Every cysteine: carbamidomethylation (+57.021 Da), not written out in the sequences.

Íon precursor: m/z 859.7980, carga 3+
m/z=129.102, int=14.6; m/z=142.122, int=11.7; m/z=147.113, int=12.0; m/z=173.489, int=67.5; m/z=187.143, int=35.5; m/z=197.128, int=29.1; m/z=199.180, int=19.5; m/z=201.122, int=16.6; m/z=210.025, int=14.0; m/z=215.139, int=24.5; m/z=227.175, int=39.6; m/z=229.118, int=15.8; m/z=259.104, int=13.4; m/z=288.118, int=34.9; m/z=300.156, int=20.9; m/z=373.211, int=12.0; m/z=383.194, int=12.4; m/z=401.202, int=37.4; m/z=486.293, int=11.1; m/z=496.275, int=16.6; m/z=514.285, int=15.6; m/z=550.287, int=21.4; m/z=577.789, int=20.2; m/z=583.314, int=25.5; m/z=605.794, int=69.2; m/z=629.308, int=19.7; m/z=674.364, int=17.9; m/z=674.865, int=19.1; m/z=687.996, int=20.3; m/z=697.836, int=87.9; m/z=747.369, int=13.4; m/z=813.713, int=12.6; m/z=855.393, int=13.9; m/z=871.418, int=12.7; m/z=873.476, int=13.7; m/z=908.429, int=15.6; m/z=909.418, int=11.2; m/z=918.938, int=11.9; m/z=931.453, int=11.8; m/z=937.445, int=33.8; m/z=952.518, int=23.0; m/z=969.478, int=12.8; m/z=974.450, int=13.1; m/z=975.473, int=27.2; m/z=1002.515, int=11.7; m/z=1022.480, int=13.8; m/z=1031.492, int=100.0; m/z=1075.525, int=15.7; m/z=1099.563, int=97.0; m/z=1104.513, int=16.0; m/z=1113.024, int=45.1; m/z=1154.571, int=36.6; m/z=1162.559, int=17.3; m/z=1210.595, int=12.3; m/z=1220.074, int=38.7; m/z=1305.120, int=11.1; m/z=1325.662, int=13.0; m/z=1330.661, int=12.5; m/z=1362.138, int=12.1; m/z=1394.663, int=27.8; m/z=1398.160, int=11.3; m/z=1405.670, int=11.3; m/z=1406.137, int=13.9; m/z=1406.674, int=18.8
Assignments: y1 147.113, y9 873.476, y10 1002.515, y11 1099.563, y11++ 550.287, b2 197.128, b10 952.518, b12++ 583.314, y1-H2O 129.102, b14-H2O++ 674.364, b14-NH3++ 674.865
Best candidate: VPGVKGEGLDVNVTLPEGDISISGPK
Chance of being right: 90%
Calculated monoisotopic mass: 2576.3697 Da; Mass error: +0.9 ppm; Matched intensity: 19%; Bond coverage: 7 of 25; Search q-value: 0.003; Source protein: AHNAK nucleoprotein (Ahnak, E9Q616); Position in protein: 639-664; Measured neutral mass: 2576.372 Da

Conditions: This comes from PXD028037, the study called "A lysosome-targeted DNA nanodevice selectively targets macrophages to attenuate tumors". Species: Mus musculus. Digestion protease: trypsin. How were the spectra acquired? On Orbitrap Fusion Lumos, using HCD.